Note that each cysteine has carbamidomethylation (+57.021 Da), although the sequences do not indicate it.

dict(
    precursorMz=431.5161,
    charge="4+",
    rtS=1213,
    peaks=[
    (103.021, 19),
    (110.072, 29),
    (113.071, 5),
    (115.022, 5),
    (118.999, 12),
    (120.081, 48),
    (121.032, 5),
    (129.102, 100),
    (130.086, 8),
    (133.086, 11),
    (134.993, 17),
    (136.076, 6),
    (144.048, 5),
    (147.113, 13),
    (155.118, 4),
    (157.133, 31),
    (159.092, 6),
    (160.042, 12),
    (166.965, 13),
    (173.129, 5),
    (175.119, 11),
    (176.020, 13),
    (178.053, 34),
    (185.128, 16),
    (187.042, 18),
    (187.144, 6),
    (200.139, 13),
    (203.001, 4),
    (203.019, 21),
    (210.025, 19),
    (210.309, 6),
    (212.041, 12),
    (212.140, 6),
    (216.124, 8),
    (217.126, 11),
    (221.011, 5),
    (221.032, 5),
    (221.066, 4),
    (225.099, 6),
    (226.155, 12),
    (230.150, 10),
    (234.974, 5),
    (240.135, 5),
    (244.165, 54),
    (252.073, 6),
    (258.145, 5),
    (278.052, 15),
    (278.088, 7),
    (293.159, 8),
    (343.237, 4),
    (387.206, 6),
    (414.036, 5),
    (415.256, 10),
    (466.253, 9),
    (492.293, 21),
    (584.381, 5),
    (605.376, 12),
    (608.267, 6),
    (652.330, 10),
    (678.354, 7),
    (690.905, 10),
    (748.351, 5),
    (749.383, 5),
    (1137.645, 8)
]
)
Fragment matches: 147.113 is y1+ +K; 244.165 is y2+ +P; 584.381 is y5+ +QLV; 343.237 is b3+ +ITK; 690.905 is b12++; 129.102 is y1-H2O+; 130.086 is y1-NH3+; 226.155 is y2-H2O+; 187.144 is a2+
Putative peptide: ITKPTIDEKIQLVPK
Assignment confidence: 0.90
Elemental formula: C79H139N19O23
Calculated mass: 1722.0291 Da
Precursor mass error: +3.6 ppm
Intensity explained: 26%
From protein: Eukaryotic translation initiation factor 4 gamma 3 (Eif4g3, Q80XI3)
Position in protein: 1050-1064
Organism: Mus musculus
Neutral mass: 1722.035 Da

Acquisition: The sample analysed here came from Mus musculus. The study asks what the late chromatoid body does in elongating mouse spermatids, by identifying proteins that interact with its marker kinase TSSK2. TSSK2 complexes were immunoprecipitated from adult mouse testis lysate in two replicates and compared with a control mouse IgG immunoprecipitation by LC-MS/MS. Sample details: strain: C57BL/6; material: testis lysate; treatment: anti-TSSK2 immunoprecipitation; extract: co-immunoprecipitation on Protein G beads. The protease here was trypsin. Instrument used: Q Exactive HF. Fragmentation used: HCD.